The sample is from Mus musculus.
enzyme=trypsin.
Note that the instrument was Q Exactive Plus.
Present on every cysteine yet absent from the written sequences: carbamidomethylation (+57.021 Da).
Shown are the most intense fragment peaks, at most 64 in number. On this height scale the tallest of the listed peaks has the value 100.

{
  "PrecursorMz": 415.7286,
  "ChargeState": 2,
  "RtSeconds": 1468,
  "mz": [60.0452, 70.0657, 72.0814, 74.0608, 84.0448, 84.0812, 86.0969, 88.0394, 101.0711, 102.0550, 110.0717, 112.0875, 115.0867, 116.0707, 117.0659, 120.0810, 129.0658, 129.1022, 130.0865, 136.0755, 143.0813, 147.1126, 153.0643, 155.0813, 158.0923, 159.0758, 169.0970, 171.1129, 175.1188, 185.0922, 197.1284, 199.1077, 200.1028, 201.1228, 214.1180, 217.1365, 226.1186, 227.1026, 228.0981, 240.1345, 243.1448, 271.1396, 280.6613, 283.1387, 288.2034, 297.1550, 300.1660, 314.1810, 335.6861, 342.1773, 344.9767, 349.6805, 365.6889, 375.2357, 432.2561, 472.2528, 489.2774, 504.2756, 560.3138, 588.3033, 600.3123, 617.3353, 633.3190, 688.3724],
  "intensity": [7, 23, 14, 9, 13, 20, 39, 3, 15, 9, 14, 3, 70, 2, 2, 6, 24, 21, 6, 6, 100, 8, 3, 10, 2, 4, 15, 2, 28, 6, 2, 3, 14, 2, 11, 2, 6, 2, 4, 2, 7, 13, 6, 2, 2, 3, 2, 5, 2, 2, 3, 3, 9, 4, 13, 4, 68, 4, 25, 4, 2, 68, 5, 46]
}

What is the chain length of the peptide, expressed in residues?
10 residues.

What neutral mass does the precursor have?
The value is 829.443 Da, the product of (m/z − 1.00728) and 2.

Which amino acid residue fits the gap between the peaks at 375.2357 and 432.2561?
The gap amounts to 57.0204; the matching residue is glycine (G) at residue mass 57.0215.

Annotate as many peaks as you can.
175.1188 y1 +R | 288.2034 y2 +L | 375.2357 y3 +S | 432.2561 y4 +G | 489.2774 y5 +G | 560.3138 y6 +A | 280.6613 y6++ | 617.3353 y7 +G | 688.3724 y8 +A | 143.0813 b2 +AA | 214.1180 b3 +A | 271.1396 b4 +G | 342.1773 b5 +A | 158.0923 y1-NH3 | 472.2528 y5-NH3 | 600.3123 y7-NH3 | 300.1660 y7-H2O++ | 335.6861 y8-H2O++ | 115.0867 a2 | 243.1448 a4 | 314.1810 a5 | 101.0711 internal-AG-CO | 129.0658 internal-AG | 200.1028 internal-AAG | 201.1228 internal-SL | 60.0452 imm(S) | 86.0969 imm(L/I) | 112.0875 imm(R-NH3)

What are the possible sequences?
{"AAAGAGGSLR": "secure, 99%"}

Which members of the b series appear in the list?
b2, b3, b4 and b5.